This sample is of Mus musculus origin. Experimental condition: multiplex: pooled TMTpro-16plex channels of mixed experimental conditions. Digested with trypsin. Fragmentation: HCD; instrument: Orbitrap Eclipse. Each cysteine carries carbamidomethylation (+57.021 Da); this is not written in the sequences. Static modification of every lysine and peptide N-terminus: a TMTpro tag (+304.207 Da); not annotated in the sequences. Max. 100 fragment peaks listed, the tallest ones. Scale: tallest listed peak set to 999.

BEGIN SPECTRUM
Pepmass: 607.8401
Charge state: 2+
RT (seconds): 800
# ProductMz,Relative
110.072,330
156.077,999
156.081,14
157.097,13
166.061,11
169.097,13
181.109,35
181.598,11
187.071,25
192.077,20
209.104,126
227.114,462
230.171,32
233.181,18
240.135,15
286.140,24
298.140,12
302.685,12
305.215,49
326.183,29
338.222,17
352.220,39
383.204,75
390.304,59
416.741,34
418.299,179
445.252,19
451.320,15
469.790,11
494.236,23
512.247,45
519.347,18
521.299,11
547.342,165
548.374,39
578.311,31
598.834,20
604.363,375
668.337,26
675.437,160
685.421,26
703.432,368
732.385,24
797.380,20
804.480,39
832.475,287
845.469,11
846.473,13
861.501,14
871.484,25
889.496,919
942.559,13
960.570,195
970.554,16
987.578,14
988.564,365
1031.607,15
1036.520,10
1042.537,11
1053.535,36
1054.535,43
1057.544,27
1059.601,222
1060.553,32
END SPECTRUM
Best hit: LEGVEGVAH
Match confidence: 0.99
Could also be: n/a
Elemental formula: C47[13C]7H88N12[15N]2O17; Theoretical neutral mass: 1213.6627 Da; Mass error: +2.4 ppm; Explained intensity: 90%; Backbone bonds with an ion: 8 of 8; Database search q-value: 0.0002; Protein's organism: Mus musculus; Stretches of unproven order: none
Ion assignments:
- 110.072: Imm-H
- 156.077: y1+
- 157.097: internal GV
- 187.071: internal EG
- 209.104: y2-H2O+
- 227.114: y2+
- 286.140: internal EGV
- 305.215: intact tag
- 326.183: y3+
- 383.204: y4+
- 390.304: a1+
- 418.299: b1+
- 494.236: y5-H2O+
- 512.247: y5+
- 519.347: a2+
- 547.342: b2+
- 598.834: precursor-H2O++
- 604.363: b3+
- 668.337: y7+
- 675.437: a4+
- 685.421: b4-H2O+
- 703.432: b4+
- 797.380: y8+
- 804.480: a5+
- 832.475: b5+
- 861.501: a6+
- 871.484: b6-H2O+
- 889.496: b6+
- 960.570: a7+
- 970.554: b7-H2O+
- 988.564: b7+
- 1031.607: a8+
- 1059.601: b8+